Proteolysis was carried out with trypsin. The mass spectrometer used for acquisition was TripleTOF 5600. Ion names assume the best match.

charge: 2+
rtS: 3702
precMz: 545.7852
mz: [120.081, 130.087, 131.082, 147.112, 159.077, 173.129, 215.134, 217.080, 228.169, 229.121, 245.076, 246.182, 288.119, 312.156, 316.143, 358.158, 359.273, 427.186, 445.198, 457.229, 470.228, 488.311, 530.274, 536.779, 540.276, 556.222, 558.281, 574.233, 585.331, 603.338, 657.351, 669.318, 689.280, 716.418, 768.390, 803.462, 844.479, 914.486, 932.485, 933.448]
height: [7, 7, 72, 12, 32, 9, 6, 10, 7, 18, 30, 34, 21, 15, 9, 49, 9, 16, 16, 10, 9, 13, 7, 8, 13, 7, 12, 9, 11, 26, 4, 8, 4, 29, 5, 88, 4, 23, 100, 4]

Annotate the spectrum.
{"y1": 147.112, "y2": 246.182, "y4": 488.311, "y5": 603.338, "y6": 716.418, "y7": 803.462, "y8": 932.485, "b2": 159.077, "b3": 288.119, "y1-NH3": 130.087, "y2-H2O": 228.169, "y5-H2O": 585.331, "y8-H2O": 914.486, "b5-H2O": 470.228, "a2": 131.082, "p-H2O²⁺": 536.779, "ES internal": 217.080, "LD internal": 229.121, "DE internal": 245.076, "DELV internal": 457.229}

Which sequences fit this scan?
SAESLDELVK, 99%